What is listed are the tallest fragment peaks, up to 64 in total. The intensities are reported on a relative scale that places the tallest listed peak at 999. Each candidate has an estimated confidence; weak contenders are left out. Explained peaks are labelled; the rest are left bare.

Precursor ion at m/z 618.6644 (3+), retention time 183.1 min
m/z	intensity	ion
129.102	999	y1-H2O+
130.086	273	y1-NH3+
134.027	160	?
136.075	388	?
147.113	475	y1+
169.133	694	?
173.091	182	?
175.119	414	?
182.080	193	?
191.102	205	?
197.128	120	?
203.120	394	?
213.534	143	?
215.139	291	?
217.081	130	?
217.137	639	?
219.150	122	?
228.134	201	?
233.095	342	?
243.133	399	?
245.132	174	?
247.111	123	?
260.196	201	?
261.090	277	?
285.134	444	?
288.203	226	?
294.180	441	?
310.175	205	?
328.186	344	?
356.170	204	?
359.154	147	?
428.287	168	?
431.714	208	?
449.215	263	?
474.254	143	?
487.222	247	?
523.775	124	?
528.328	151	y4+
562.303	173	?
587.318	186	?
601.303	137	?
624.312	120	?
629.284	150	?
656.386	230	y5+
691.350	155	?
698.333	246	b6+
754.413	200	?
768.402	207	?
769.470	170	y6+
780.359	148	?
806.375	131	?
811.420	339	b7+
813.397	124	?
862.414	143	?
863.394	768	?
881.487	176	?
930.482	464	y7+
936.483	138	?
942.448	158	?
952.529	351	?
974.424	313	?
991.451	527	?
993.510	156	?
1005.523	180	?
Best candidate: KPEDEVLIC[Carboxymethyl]IQQRPK (confidence 90%)
PTMs: carboxymethylation on C9
Theoretical neutral mass: 1852.9717 Da
Error: -0.2 ppm
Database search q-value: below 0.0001
Source protein: Calpain-5 (CAPN5, F7DS40)
Protein positions: 611-625
Taxon: Callithrix jacchus
Observed mass: 1852.971 Da
Apparently also in the isolation window: MVNHFIAEFK [z=2] - y2+ 294.18, b5+ 629.28, y6+ 754.41, b8+ 942.45, y8+ 1005.52

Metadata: Species in the dataset: Callithrix jacchus and Mus musculus. The sample: health: normal; time: adult; extract: postsynaptic density fraction. Protease: trypsin. The fragmentation method was HCD, and the measurements were made on Q Exactive HF-X.